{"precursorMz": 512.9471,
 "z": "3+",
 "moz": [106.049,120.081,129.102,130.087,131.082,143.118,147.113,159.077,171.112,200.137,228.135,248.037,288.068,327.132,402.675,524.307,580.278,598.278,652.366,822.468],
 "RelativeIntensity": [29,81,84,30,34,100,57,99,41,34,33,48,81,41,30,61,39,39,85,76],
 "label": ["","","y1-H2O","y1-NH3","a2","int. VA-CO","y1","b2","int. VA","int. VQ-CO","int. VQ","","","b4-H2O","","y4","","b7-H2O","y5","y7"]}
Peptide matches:
1) ASEGGTIVAVQYTIK (0.90)
Calculated mass: 1535.8195 Da; Precursor mass error: -0.0 ppm; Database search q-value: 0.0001; Order taken from the database: A1-S2, E3-V8, A9-V10, Y12-I14

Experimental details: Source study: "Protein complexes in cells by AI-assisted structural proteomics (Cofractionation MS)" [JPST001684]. Sample origin: Bacillus subtilis subsp. subtilis str. 168. Sample details: strain: 168. Proteolysis: trypsin. Run on Q Exactive.